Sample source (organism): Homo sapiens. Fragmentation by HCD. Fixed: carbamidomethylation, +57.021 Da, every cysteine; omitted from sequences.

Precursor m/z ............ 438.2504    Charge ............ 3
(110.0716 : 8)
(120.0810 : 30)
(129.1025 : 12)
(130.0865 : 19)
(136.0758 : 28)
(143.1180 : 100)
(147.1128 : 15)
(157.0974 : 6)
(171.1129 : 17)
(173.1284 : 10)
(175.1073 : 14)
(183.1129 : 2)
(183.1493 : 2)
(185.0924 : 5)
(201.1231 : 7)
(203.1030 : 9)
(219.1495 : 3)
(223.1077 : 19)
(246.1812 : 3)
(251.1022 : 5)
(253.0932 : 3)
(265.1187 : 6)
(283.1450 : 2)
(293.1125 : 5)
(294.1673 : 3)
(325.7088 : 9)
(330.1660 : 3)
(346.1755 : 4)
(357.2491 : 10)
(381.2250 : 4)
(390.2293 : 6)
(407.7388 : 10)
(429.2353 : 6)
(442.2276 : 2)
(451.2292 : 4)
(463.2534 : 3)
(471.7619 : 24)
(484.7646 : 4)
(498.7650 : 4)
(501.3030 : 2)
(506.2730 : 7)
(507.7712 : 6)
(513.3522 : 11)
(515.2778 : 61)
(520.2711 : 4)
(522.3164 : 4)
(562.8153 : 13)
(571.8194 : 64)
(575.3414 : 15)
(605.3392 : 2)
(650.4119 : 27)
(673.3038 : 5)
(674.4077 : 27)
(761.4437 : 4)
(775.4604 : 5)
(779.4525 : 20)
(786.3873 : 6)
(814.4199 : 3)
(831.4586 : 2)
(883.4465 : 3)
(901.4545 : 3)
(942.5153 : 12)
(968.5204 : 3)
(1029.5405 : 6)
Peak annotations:
mz,ion
110.0716,imm. H
129.1025,y1-H2O
130.0865,y1-NH3
136.0758,imm. Y
143.1180,a2
147.1128,y1
171.1129,b2
173.1284,int. LS-CO
183.1129,int. LS-H2O
201.1231,int. LS
223.1077,int. SY-CO
251.1022,int. SY
265.1187,int. YE-CO
293.1125,int. YE
294.1673,int. HR
325.7088,y5++
357.2491,y3
381.2250,y6-H2O++
390.2293,y6++
463.2534,y7-NH3++
471.7619,y7++
506.2730,y8-H2O++
513.3522,y4
515.2778,y8++
562.8153,y9-H2O++
571.8194,y9++
650.4119,y5
761.4437,y6-H2O
779.4525,y6
942.5153,y7
1029.5405,y8
Proposed sequence: GILSYEHRPLK 99%
Modifications: none | Chemical formula: C60H97N17O16 | Precursor error: -0.4 ppm | Matched intensity: 73% | Cleavages seen: 8 of 10 | From protein: Mediator of RNA polymerase II transcription subunit 12 (MED12, Q93074)